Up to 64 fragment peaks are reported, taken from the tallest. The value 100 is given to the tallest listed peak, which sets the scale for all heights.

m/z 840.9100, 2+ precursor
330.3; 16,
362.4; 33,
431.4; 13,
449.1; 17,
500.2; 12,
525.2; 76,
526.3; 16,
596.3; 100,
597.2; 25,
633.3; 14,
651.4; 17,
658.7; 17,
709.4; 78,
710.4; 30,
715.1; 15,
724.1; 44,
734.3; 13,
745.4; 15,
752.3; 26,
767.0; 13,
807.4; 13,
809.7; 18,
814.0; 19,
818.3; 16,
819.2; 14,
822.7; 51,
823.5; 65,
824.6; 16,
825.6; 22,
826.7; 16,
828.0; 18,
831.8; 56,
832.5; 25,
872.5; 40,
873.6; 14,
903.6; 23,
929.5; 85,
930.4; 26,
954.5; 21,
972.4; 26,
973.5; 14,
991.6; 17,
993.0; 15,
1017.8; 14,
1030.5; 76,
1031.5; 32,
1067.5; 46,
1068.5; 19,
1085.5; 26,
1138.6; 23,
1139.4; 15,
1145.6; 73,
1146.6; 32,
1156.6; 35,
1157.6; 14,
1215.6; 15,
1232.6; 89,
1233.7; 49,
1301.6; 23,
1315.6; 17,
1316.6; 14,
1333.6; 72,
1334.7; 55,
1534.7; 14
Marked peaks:
* 362.4 = y3 +NTK
* 525.2 = y4 +Y
* 596.3 = y5 +A
* 709.4 = y6 +L
* 872.5 = y7 +Y
* 929.5 = y8 +G
* 1030.5 = y9 +T
* 1145.6 = y10 +D
* 1232.6 = y11 +S
* 1333.6 = y12 +T
* 724.1 = y13^2 +I
* 449.1 = b4
* 651.4 = b6 +SD
* 752.3 = b7 +T
* 972.4 = b9 +GY
* 1085.5 = b10 +L
* 1156.6 = b11 +A
* 1534.7 = b14 +YNT
* 1215.6 = y11-17
* 1315.6 = y12-18
* 431.4 = b4-18
* 633.3 = b6-18
* 734.3 = b7-18
* 954.5 = b9-18
* 1067.5 = b10-18
* 1138.6 = b11-18
* 1301.6 = b12-18
* 831.8 = precursor-18^2
* 526.3 = y4 iso1
* 597.2 = y5 iso1
* 710.4 = y6 iso1
* 873.6 = y7 iso1
* 930.4 = y8 iso1
* 973.5 = b9 iso1
* 1031.5 = y9 iso1
* 1068.5 = b10-18 iso1
* 1139.4 = b11-18 iso1
* 1146.6 = y10 iso1
* 1157.6 = b11 iso1
* 1233.7 = y11 iso1
* 1334.7 = y12 iso1
Suggested sequence: FSITSDTGYLAYNTK 99%
Modified residues: none
Theoretical neutral mass: 1679.8043 Da
Mass error: +0.7 ppm
Intensity explained: 77%
Bond coverage: 12 of 14
Precursor neutral mass: 1679.805 Da

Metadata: The study's record names Bathymodiolus thermophilus and Bathymodiolus azoricus. Conditions of this sample: material: gill tissue. Cleaved with trypsin. Fragment masses are of low resolution, good to about 0.5 m/z.